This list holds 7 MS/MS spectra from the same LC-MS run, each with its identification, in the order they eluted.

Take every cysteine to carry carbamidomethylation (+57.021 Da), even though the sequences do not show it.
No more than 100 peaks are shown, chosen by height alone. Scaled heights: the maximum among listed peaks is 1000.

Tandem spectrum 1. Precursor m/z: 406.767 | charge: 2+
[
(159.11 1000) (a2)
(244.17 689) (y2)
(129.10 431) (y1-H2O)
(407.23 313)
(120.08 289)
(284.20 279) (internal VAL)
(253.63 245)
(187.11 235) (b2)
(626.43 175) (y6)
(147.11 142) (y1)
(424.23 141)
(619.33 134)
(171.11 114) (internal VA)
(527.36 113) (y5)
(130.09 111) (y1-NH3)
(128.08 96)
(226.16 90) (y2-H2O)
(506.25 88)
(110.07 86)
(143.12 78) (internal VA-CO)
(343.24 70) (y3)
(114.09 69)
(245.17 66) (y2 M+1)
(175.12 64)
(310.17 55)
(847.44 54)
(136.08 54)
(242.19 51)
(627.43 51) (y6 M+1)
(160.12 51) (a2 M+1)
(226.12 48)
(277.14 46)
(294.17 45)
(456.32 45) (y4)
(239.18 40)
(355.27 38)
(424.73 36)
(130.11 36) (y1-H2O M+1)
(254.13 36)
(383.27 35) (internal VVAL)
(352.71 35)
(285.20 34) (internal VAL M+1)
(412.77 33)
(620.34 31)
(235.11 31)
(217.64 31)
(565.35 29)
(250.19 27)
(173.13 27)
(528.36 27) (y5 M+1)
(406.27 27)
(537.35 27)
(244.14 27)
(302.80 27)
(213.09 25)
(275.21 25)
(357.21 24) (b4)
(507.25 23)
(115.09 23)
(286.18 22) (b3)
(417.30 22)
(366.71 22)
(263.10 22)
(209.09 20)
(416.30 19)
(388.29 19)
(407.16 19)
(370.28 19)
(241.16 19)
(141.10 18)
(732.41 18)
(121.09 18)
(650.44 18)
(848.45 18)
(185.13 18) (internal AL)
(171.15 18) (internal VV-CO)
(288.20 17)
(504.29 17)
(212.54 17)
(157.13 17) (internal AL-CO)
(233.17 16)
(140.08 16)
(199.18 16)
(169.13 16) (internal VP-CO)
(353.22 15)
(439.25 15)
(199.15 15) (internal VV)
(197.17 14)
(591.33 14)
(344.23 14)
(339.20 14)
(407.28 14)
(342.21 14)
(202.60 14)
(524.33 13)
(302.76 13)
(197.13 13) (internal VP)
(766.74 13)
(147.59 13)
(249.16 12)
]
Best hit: SVVALVPK, 99%
Monoisotopic mass: 811.5167 Da | Order not fixed by the main ion series: S1-V2
Likely also present: HRPDLIDFDKLKK (4+, m/z 406.99): y2 at 275.21, b2 at 294.17, y3 at 388.29, b4 at 506.25, b5 at 619.33, b7 at 847.44

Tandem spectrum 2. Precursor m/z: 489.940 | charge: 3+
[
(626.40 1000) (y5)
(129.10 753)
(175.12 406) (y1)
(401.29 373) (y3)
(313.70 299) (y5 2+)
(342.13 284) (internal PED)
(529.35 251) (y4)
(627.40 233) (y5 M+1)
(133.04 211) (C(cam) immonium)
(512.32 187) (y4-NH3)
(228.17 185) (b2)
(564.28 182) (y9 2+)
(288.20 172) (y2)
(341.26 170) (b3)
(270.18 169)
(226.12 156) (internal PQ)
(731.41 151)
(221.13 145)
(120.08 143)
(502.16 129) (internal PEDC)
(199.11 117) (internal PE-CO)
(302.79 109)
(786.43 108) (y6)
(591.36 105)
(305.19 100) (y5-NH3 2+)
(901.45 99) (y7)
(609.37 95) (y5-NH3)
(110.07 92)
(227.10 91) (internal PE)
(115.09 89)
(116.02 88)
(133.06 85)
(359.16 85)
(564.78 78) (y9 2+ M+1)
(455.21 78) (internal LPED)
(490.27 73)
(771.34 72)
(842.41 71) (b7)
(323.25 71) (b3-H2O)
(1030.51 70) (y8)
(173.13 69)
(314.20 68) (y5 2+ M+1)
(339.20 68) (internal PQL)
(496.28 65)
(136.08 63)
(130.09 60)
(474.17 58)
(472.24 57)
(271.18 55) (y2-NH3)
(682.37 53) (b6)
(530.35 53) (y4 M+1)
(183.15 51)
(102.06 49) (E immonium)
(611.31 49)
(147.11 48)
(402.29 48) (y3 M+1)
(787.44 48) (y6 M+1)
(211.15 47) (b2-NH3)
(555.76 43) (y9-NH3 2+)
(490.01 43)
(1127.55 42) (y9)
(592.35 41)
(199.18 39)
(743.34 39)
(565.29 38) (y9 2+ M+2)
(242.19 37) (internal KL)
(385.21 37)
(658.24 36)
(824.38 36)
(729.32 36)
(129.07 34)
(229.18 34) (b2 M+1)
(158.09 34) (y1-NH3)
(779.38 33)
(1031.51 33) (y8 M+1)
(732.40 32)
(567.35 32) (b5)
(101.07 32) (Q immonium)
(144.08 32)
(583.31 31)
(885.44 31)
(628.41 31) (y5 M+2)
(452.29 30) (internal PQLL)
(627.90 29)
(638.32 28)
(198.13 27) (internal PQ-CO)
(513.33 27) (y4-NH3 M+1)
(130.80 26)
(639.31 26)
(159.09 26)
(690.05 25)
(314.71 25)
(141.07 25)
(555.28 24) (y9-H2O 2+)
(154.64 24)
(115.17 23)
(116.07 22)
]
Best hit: VKLPEDCPQLLR, 98%
Monoisotopic mass: 1466.7915 Da | Order not fixed by the main ion series: V1-K2

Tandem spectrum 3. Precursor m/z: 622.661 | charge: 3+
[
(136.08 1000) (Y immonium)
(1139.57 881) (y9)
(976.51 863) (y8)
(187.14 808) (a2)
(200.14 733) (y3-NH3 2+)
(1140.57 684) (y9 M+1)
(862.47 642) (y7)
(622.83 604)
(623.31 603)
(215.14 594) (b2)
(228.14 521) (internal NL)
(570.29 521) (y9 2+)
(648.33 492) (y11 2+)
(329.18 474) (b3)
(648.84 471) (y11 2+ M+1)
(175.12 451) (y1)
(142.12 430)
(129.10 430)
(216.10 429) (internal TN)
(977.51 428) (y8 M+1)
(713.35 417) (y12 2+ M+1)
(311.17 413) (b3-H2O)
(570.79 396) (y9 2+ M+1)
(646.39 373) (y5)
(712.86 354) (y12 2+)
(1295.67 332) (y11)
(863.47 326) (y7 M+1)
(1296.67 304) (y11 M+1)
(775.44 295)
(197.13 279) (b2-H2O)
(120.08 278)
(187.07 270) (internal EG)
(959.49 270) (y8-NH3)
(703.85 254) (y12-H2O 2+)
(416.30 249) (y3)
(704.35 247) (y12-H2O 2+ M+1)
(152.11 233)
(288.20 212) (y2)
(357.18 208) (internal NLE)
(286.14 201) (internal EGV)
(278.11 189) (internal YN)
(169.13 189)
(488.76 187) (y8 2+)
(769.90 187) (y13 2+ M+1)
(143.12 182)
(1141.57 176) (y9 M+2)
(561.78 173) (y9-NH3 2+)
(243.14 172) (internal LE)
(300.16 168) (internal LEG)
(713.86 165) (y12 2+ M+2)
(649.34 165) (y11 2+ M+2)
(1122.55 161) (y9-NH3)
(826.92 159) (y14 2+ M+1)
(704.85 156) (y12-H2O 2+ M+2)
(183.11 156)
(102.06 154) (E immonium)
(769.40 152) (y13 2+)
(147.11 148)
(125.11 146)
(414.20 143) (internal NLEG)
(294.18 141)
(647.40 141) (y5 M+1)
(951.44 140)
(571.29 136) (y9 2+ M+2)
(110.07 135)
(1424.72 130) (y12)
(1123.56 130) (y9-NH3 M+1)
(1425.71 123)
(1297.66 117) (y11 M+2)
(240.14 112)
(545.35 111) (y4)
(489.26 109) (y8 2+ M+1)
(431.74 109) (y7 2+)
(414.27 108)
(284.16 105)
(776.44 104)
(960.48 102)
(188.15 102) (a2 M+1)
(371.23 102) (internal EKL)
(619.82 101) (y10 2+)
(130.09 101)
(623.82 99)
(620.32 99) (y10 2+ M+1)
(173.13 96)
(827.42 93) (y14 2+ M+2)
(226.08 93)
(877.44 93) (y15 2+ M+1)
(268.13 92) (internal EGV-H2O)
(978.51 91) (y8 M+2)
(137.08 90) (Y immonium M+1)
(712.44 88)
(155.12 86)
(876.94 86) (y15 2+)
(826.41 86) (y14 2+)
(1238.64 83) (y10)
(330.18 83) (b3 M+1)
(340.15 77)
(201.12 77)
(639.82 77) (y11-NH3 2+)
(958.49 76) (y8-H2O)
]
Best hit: LTNLEGVYNSETEKLR, 99%
Monoisotopic mass: 1864.9531 Da | Order not fixed by the main ion series: S10-E11

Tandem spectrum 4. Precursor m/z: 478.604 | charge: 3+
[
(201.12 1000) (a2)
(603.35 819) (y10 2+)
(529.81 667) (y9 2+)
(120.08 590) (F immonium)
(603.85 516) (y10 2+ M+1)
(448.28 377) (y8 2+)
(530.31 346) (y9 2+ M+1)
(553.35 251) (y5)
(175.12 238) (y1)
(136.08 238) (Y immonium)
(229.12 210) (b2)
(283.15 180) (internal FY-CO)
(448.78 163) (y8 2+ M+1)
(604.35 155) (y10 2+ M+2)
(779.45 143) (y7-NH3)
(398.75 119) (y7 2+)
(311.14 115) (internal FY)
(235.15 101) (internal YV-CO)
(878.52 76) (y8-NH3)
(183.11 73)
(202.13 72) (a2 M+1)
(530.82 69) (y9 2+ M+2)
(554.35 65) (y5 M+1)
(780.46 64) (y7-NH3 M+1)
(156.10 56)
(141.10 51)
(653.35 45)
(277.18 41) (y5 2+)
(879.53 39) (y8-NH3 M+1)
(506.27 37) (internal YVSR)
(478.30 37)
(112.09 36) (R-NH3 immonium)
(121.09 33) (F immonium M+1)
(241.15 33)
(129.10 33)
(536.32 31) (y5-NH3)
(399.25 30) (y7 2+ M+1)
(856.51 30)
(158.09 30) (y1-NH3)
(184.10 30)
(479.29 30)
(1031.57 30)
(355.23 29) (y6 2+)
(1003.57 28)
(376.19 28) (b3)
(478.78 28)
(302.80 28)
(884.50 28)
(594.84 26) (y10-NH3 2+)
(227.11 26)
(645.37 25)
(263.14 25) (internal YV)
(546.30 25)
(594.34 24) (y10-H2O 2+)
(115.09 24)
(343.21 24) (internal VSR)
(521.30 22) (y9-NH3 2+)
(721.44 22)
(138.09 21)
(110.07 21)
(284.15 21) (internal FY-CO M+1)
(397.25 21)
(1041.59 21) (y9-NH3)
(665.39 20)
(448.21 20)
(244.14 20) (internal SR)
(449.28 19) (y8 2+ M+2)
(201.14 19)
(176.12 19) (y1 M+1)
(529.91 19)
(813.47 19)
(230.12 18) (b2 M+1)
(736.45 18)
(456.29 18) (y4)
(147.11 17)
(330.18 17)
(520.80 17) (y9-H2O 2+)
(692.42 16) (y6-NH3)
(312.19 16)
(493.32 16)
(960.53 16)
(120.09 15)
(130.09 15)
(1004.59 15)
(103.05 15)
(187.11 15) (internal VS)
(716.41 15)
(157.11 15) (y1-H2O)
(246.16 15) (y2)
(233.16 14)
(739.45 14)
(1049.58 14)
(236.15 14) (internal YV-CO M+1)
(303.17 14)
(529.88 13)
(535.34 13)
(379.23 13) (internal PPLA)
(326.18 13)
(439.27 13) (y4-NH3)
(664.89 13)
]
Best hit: DLFYVSRPPLAR, 99%
Monoisotopic mass: 1432.7827 Da | Order not fixed by the main ion series: D1-L2, P9-L10

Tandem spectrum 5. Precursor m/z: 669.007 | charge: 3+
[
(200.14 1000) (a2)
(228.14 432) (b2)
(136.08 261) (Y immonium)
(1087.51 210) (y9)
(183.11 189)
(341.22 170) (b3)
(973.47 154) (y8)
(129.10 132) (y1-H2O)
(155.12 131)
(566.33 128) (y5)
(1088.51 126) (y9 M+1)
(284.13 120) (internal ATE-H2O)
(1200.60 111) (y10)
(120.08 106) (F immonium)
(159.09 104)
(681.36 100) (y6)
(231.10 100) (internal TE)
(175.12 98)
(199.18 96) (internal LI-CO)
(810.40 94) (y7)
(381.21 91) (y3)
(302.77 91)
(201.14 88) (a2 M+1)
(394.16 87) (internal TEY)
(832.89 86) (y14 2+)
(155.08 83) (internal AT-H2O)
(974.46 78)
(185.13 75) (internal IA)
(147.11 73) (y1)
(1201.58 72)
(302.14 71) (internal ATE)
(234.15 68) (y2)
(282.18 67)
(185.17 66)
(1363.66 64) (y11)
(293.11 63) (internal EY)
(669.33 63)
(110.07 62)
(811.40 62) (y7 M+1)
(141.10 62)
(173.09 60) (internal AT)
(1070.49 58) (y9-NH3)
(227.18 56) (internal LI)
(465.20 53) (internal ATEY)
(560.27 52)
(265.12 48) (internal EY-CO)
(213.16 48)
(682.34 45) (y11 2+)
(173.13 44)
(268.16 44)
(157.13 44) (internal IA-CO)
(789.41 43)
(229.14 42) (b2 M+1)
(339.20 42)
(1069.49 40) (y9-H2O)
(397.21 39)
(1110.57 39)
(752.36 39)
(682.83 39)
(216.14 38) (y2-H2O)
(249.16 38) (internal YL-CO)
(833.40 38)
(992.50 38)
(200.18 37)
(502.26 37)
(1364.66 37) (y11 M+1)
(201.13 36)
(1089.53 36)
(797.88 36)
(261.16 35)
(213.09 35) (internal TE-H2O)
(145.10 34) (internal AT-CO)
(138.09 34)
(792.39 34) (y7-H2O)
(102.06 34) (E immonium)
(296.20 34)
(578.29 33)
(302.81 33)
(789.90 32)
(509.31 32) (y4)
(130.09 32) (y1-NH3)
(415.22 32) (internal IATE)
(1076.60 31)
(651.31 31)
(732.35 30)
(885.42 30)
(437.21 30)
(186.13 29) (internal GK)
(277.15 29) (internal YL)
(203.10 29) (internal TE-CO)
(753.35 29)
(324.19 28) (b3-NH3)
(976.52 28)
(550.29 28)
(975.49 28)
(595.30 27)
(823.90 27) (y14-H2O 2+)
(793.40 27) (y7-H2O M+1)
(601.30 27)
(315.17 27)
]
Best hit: NLIATEYLNYEDGKFSK, 99%
Monoisotopic mass: 2003.9840 Da | Order not fixed by the main ion series: N1-L2, A4-E6

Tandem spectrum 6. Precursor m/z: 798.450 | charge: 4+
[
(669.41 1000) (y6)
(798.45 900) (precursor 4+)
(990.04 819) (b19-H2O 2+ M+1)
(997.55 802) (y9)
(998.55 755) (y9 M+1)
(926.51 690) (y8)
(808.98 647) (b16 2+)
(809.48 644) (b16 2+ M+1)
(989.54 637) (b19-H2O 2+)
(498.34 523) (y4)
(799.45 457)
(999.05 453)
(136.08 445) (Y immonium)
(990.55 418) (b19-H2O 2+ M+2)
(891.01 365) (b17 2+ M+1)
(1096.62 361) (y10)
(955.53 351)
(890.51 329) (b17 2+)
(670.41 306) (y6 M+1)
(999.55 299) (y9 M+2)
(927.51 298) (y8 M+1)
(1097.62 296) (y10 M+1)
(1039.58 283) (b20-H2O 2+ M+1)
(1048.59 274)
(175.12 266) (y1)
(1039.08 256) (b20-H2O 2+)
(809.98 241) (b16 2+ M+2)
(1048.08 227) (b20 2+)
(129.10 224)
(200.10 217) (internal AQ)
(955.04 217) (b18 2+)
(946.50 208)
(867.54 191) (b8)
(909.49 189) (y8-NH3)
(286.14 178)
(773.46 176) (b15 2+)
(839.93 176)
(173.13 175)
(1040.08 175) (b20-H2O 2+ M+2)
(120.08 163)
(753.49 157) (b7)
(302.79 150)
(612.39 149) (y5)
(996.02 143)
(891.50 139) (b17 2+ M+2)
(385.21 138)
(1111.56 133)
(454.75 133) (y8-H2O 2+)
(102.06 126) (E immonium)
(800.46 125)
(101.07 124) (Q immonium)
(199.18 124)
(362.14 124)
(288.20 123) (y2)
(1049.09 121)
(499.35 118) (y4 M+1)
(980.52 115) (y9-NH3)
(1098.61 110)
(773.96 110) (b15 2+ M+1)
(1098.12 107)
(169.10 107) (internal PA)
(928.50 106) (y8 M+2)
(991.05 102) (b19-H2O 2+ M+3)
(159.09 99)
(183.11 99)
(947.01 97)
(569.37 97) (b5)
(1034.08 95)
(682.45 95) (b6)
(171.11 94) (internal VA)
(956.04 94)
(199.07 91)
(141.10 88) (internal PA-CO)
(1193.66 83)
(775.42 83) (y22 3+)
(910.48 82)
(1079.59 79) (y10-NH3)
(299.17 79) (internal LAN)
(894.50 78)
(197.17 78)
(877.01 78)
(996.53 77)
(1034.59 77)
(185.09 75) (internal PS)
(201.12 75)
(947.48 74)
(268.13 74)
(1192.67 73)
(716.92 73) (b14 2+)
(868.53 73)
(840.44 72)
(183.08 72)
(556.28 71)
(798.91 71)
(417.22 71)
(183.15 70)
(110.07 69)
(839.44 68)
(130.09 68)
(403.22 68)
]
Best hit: KILVDLANPSGRPALAYESVVAQEGNPILR, 99%
Monoisotopic mass: 3189.7510 Da | Order not fixed by the main ion series: K1-D5, P9-A14, S19-V20, Q23-E24, P27-I28

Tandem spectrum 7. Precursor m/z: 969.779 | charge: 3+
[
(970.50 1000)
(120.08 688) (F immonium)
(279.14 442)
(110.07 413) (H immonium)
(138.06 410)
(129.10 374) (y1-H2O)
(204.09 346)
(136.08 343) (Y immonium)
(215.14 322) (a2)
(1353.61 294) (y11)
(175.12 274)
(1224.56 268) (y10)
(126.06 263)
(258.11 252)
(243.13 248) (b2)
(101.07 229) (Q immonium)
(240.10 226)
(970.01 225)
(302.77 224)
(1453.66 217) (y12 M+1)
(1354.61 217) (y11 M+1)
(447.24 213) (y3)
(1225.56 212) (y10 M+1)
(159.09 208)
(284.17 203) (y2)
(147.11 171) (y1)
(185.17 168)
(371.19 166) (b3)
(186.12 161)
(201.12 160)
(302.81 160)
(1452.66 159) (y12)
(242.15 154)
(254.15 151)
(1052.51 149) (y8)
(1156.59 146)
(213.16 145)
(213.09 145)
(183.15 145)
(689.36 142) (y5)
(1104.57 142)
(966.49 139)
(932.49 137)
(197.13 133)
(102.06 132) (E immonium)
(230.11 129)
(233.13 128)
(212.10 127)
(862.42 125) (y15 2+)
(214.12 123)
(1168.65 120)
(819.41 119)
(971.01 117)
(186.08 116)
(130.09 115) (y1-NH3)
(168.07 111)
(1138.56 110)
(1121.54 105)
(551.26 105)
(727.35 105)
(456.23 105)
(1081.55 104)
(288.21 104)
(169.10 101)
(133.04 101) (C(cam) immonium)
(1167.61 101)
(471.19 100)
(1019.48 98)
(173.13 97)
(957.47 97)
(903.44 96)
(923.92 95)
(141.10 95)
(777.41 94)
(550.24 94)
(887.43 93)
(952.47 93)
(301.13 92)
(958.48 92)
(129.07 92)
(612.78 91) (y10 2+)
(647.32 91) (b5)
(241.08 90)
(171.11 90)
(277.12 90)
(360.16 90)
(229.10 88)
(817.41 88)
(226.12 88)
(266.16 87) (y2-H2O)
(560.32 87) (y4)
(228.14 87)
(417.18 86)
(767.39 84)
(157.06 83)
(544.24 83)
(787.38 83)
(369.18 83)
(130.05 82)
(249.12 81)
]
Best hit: LEQEFTECFSAIVEGDSFEEIYHK, 99%
Monoisotopic mass: 2906.2957 Da | Order not fixed by the main ion series: L1-E2, E4-F5, T6-F9, S10-I12, G15-D16, S17-E19

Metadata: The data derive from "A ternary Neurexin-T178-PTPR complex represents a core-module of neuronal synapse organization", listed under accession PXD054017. Organisms in this study: Mus musculus and Rattus norvegicus. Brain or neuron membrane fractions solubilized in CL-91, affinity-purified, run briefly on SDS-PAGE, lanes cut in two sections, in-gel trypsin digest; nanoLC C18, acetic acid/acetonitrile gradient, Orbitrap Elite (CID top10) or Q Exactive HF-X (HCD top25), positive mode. Protein digestion was performed with trypsin. Note that fragmentation was by HCD.